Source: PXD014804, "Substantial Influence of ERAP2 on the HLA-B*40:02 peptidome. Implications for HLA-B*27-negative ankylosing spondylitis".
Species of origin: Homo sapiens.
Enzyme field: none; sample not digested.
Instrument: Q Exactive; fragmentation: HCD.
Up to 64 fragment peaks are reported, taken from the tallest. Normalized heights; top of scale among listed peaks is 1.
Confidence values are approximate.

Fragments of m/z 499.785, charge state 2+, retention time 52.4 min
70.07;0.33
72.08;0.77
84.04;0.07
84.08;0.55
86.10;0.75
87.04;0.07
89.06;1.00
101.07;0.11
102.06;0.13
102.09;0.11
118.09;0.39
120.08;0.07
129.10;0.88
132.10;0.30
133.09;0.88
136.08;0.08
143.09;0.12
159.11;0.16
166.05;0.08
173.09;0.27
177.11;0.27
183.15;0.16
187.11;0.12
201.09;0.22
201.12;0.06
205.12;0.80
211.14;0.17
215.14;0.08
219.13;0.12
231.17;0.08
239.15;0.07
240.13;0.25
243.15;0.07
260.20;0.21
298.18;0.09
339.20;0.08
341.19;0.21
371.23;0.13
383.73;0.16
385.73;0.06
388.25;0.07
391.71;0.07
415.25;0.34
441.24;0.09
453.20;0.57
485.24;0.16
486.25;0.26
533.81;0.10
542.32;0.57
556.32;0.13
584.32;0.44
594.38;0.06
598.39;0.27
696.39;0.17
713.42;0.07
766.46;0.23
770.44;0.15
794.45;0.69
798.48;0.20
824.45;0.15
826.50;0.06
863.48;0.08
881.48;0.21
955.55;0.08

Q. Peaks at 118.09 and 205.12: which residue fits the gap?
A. It works out to 87.03, which fits serine (S) (residue mass 87.03).

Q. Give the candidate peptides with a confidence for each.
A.
- AEQRVPLSV, very high, 99%

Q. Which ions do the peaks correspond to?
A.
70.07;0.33 immonium P
72.08;0.77 immonium V
84.04;0.07 immonium E-H2O
84.08;0.55 ?
86.10;0.75 immonium L/I
87.04;0.07 ?
89.06;1.00 ?
101.07;0.11 immonium Q
102.06;0.13 immonium E
102.09;0.11 ?
118.09;0.39 y1
120.08;0.07 ?
129.10;0.88 ?
132.10;0.30 ?
133.09;0.88 ?
136.08;0.08 ?
143.09;0.12 ?
159.11;0.16 ?
166.05;0.08 ?
173.09;0.27 a2
177.11;0.27 ?
183.15;0.16 ?
187.11;0.12 y2-H2O
201.09;0.22 b2
201.12;0.06 ?
205.12;0.80 y2
211.14;0.17 ?
215.14;0.08 ?
219.13;0.12 ?
231.17;0.08 ?
239.15;0.07 ?
240.13;0.25 ?
243.15;0.07 ?
260.20;0.21 ?
298.18;0.09 PLS internal
339.20;0.08 ?
341.19;0.21 b6++
371.23;0.13 ?
383.73;0.16 ?
385.73;0.06 ?
388.25;0.07 ?
391.71;0.07 ?
415.25;0.34 y4
441.24;0.09 b8++
453.20;0.57 ?
485.24;0.16 b4
486.25;0.26 ?
533.81;0.10 ?
542.32;0.57 ?
556.32;0.13 a5
584.32;0.44 b5
594.38;0.06 ?
598.39;0.27 ?
696.39;0.17 ?
713.42;0.07 ?
766.46;0.23 a7
770.44;0.15 ?
794.45;0.69 b7
798.48;0.20 y7
824.45;0.15 ?
826.50;0.06 ?
863.48;0.08 b8-H2O
881.48;0.21 b8
955.55;0.08 ?

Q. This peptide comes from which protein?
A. RanBP-type and C3HC4-type zinc finger-containing protein 1 (RBCK1, Q9BYM8), residues 35 to 43.